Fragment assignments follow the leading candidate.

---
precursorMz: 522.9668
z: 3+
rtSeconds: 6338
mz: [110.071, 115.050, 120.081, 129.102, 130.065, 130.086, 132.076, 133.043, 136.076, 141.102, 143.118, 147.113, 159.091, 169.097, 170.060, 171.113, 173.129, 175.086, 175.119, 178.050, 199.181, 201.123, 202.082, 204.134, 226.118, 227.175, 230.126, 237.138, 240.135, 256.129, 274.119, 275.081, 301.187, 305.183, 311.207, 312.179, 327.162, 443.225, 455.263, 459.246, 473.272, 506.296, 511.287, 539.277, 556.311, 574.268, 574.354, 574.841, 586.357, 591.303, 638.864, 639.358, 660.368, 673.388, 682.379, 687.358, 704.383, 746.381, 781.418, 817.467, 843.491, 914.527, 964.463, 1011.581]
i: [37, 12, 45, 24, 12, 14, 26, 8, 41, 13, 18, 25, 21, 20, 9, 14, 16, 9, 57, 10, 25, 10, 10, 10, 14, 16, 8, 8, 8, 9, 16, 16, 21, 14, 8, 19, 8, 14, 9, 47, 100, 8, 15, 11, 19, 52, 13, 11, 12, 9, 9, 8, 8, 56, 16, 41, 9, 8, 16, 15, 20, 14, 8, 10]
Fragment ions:
129.10	y1-H2O
130.09	y1-NH3
143.12	a2
147.11	y1
171.11	b2
201.12	y2-NH3
226.12	internal PAG
237.14	y5++
256.13	internal PAS
305.18	y3
443.23	b5
455.26	y5-H2O
473.27	y5
506.30	y11++
539.28	b6-NH3
556.31	b6
586.36	y6
673.39	y7
781.42	b9
843.49	y9
914.53	y10
1011.58	y11
Candidates:
- LGASNLPAGISLPASAK (prob. 99%)
Modifications: none
Formula: C69H119N19O22
Monoisotopic mass: 1565.8777 Da
Mass error: +0.6 ppm
Bonds covered: 11 of 16
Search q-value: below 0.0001
From protein: Amino acid transporter heavy chain SLC3A2 (Slc3a2, P10852)
Residues: 471-487
Order not fixed by the main ion series: L1-G2, A3-N5, P13-A14, S15-A16

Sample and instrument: In terms of species, the sample is from Mus musculus. Sample details: genotype: wild type. The protease used was trypsin. Run on Q Exactive Plus, fragmented with HCD.